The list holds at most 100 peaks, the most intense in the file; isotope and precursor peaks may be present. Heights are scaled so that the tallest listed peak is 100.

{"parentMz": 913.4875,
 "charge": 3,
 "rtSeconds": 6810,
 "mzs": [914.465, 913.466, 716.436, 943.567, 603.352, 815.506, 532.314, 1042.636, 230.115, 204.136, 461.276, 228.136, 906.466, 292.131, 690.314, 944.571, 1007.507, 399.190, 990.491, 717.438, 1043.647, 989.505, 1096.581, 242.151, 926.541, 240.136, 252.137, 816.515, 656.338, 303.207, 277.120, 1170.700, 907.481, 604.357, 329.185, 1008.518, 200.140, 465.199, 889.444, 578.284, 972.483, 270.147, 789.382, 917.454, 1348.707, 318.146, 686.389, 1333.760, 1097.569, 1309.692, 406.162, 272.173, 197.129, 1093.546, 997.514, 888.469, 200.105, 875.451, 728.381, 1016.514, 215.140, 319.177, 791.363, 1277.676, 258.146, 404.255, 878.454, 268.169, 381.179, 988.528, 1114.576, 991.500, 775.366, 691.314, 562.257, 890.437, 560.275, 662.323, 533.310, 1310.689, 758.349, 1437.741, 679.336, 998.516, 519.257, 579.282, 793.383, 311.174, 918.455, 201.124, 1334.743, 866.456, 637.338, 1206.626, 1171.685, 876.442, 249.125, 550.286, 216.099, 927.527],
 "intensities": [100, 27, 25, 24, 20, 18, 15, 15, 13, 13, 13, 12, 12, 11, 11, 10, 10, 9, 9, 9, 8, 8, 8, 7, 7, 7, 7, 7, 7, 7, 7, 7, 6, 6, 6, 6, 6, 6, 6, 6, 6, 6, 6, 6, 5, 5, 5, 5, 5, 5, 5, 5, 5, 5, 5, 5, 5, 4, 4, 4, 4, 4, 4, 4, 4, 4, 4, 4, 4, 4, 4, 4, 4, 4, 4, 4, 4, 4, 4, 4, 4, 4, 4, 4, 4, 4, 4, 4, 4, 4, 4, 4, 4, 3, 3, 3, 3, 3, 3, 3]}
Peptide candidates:
1) TSFELTNLTPATEYQVQVIAAGTVGK 99%
PTMs: none
Elemental formula: C122H196N30O41
Share of listed intensity explained: 57%
Backbone bonds with an ion: 18 of 25
Species: Bombyx mori
Observed mass: 2737.441 Da
Peaks accounted for: int(LT-H2O) at 197.13; int(AAG) at 200.11; int(NL-CO) at 200.14; int(TV) at 201.12; y2 at 204.14; int(LT) at 215.14; int(TN) at 216.10; int(NL) at 228.14; int(AGT) at 230.12; int(FE-CO) at 249.13; int(TPA-H2O) at 252.14; y6-NH3++ at 258.15; int(TPA) at 270.15; int(FE) at 277.12; int(YQ) at 292.13; y3 at 303.21; int(LTN-H2O) at 311.17; b3-H2O at 318.15; int(LTN) at 329.19; int(PATE) at 399.19; y4 at 404.26; y5 at 461.28; b4 at 465.20; y6 at 532.31; b5-H2O at 560.28; int(PATEY) at 562.26; b5 at 578.28; b5 iso1 at 579.28; y7 at 603.35; y7 iso1 at 604.36; b6 at 679.34; int(PATEYQ) at 690.31; int(PATEYQ) iso1 at 691.31; y8 at 716.44; y8 iso1 at 717.44; b7-H2O at 775.37; b7 at 793.38; y9 at 815.51; y9 iso1 at 816.52; b8-NH3 at 889.44; b8 at 906.47; parent-H2O+++ at 907.48; y10-NH3 at 926.54; y10 at 943.57; y10 iso1 at 944.57; b9-H2O at 989.51; b9-NH3 at 990.49; b9-NH3 iso1 at 991.50; b9 at 1007.51; b9 iso1 at 1008.52; y11 at 1042.64; y11 iso1 at 1043.65; y12 at 1170.70; y13 at 1333.76

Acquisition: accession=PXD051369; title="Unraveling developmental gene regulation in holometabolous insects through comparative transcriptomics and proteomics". Sample: Bombyx mori. Sample conditions: material: whole animal; time: egg, freshly laid (white); stage: egg. Cleaved with trypsin. How were the spectra acquired? On Orbitrap Exploris 480, using HCD.